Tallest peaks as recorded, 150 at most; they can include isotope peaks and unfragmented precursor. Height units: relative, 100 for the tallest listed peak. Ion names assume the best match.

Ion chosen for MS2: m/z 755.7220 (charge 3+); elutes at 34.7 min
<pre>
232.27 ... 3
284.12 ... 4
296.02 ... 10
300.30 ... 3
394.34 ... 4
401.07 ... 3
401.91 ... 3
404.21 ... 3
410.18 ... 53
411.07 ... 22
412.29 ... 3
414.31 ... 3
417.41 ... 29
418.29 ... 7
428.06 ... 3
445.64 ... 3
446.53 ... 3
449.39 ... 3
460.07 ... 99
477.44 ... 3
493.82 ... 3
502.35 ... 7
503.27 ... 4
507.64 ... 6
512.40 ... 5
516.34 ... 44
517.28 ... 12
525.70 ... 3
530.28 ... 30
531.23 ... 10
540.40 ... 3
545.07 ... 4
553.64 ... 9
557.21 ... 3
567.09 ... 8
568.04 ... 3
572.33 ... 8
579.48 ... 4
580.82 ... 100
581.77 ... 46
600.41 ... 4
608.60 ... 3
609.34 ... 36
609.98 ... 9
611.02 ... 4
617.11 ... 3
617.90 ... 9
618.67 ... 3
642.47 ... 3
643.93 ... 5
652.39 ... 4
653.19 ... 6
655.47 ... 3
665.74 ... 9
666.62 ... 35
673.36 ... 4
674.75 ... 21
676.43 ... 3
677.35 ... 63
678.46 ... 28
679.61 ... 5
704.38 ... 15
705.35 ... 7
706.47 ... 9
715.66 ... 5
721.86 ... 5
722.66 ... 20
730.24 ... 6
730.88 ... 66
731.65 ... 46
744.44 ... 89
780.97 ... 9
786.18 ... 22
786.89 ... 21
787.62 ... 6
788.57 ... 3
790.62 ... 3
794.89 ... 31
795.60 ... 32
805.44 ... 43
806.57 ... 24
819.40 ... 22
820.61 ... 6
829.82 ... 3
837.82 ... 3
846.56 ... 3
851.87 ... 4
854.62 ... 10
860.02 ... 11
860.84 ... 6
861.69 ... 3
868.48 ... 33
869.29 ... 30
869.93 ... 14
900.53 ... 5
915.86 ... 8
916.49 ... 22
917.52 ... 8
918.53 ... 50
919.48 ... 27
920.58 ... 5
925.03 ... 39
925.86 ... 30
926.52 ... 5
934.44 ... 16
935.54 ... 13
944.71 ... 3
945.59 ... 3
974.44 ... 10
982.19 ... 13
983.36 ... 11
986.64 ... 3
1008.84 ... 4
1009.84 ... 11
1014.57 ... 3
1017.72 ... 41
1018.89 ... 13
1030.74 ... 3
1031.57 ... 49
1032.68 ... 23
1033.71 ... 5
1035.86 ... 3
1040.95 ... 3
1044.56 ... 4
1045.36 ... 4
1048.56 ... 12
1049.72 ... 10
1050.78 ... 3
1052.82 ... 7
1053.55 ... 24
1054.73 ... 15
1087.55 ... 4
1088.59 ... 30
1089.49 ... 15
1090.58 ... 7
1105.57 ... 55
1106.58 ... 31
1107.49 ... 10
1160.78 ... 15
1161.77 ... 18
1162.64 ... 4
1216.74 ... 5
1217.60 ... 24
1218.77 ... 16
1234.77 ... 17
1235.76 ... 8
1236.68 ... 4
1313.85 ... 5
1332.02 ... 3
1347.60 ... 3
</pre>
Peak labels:
| m/z | ion |
|---|---|
| 1234.77 | y10 |
| 617.90 | y10++ |
| 674.75 | y11++ |
| 730.88 | y12++ |
| 794.89 | y13++ |
| 868.48 | y14++ |
| 925.03 | y15++ |
| 530.28 | b5 |
| 677.35 | b6 |
| 805.44 | b7 |
| 918.53 | b8 |
| 1031.57 | b9 |
| 516.34 | b9++ |
| 1217.60 | y10-NH3 |
| 900.53 | b8-H2O |
| 531.23 | b5 13C |
| 678.46 | b6 13C |
| 806.57 | b7 13C |
| 919.48 | b8 13C |
| 1032.68 | b9 13C |
| 1218.77 | y10-NH3 13C |
| 1235.76 | y10 13C |
Peptide call: DSTLIM[+15.9949]QLLRDNLTLWTSE
Certainty: 0.75

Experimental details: The specimen is from Homo sapiens. Sample conditions: treatment: bait BirA alone (control). For digestion, trypsin was used. Acquired on LTQ Orbitrap Elite. The fragment scans are low resolution (about ±0.5 m/z).